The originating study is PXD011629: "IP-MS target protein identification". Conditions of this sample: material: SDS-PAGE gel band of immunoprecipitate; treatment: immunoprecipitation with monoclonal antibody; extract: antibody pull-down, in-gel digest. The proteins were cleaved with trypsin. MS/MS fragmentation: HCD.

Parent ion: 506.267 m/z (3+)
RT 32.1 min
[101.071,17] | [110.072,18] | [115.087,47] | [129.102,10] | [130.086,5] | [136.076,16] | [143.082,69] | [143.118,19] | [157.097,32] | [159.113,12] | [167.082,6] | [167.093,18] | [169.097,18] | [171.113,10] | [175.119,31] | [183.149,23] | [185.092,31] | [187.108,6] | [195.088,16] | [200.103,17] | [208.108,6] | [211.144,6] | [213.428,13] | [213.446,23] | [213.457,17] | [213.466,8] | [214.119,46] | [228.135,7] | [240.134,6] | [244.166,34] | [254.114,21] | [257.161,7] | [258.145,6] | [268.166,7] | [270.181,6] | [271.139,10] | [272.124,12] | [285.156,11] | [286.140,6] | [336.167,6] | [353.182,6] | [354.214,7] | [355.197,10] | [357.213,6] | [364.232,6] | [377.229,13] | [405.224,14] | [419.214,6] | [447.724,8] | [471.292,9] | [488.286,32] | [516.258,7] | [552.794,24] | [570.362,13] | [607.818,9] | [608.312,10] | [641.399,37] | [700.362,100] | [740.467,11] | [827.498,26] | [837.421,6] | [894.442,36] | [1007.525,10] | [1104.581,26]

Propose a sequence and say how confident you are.
AAAAQPIGHPDALER
Estimated confidence: 0.99
Next best: none

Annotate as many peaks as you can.
700.362 y6
143.082 b2
115.087 a2
214.119 b3
894.442 y8
488.286 y4
175.119 y1
1104.581 y10
552.794 y10 2+
183.149 internal-PI-CO
143.118 internal-IG-CO
110.072 immonium H
167.093 internal-GH-CO
200.103 internal-AQ
101.071 immonium Q
195.088 internal-GH
405.224 internal-PIGH
285.156 b4
608.312 y11-NH3 2+
271.139 internal-AAQ
171.113 internal-IG
1007.525 y9
607.818 y11-H2O 2+
447.724 y8 2+
268.166 internal-PIG
257.161 a4
837.421 y7
419.214 y7 2+
211.144 internal-PI
Probably co-isolated: SPSVAVVQPK (2+, m/z 506.30): b2 185.092, y2 244.166, b3 272.124, y4 471.292, y5 570.362, y6 641.399, y7 740.467, y8 827.498